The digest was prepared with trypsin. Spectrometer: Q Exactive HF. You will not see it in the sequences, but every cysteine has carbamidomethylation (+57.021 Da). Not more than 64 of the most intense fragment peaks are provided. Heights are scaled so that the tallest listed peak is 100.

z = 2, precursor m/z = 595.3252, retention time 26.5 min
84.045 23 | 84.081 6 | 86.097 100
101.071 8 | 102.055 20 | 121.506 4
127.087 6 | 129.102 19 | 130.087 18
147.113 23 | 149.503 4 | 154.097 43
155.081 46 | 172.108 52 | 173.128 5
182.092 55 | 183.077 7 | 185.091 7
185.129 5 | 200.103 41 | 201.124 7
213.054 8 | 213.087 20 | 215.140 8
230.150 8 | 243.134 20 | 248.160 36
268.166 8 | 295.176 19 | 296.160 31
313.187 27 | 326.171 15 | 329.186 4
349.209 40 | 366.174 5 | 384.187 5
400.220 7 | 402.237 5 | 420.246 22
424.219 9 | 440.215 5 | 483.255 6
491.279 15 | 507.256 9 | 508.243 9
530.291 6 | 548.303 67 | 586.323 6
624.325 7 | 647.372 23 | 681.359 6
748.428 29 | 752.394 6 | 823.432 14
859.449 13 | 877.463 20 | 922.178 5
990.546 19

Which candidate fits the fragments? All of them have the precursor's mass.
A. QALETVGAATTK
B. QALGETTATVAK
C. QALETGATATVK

QALETVGAATTK, choice A. Count of matched b and y ions: 11 for A, 5 for B and 7 for C.

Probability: 99%
Annotation:
84.045	imm(E-H2O)
84.081	imm(K-NH3)
86.097	imm(L/I)
101.071	a1
102.055	imm(E)
129.102	y1-H2O
130.087	y1-NH3
147.113	y1
172.108	a2
173.128	internal-TV-CO
182.092	b2-H2O
183.077	b2-NH3
185.129	internal-AL
200.103	b2
201.124	internal-TV
215.140	internal-LE-CO
230.150	y2-H2O
243.134	internal-LE
248.160	y2
295.176	b3-H2O
296.160	b3-NH3
313.187	b3
349.209	y3
402.237	y4-H2O
420.246	y4
424.219	b4-H2O
491.279	y5
530.291	y6-H2O
548.303	y6
586.323	p-H2O 2+
647.372	y7
681.359	b7-H2O
752.394	b8-H2O
823.432	b9-H2O
859.449	y9-H2O
877.463	y9
990.546	y10